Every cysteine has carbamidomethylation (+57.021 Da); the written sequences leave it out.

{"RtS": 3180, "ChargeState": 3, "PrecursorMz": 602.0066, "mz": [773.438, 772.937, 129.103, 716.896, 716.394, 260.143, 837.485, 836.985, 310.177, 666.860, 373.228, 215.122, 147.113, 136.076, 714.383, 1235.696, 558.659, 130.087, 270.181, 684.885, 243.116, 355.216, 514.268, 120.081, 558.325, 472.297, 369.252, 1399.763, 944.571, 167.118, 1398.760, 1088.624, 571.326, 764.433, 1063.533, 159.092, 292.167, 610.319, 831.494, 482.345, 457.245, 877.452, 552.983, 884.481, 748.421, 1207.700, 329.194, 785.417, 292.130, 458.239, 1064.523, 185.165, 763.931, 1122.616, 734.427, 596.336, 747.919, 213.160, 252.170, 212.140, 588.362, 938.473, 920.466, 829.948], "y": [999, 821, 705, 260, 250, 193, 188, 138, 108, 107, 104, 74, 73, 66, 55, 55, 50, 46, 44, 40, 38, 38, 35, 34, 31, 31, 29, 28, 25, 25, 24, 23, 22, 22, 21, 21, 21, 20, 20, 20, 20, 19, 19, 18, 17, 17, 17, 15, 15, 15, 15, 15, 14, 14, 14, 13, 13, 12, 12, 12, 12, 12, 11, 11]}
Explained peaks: 147.113 (y_1), 310.177 (y_2), 457.245 (y_3), 514.268 (y_4), 714.383 (y_6), 877.452 (y_7), 1063.533 (y_8), 610.319 (y_9^2), 666.860 (y_10^2), 716.394 (y_11^2), 772.937 (y_12^2), 836.985 (y_13^2), 558.325 (y_13^3), 260.143 (b_2), 373.228 (b_3), 472.297 (b_4), 747.919 (b_12^2), 129.103 (y_1-18), 130.087 (y_1-17), 292.167 (y_2-18), 763.931 (y_12-18^2), 243.116 (b_2-17), 355.216 (b_3-18), 596.336 (precursor-17^3), 185.165 (internal LV-28), 213.160 (internal LV), 292.130 (internal SGF), 482.345 (internal LVLR), 120.081 (imm(F)), 136.076 (imm(Y)), 159.092 (imm(W)), 558.659 (y_13^3+i), 716.896 (y_11^2+i), 748.421 (b_12^2+i), 764.433 (y_12-18^2+i), 773.438 (y_12^2+i), 837.485 (y_13^2+i)
Hits:
- MKLVLRWYLSGFYK, 0.99
Mods: none | Elemental formula: C89H134N20O18S | Precursor error: +4.1 ppm | Intensity explained: 88% | Organism: Homo sapiens | Observed mass: 1802.998 Da | Order taken from the database: L9-S10

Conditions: The sample under study is from Homo sapiens. Proteolytic enzyme: trypsin. Peptides were fragmented with HCD.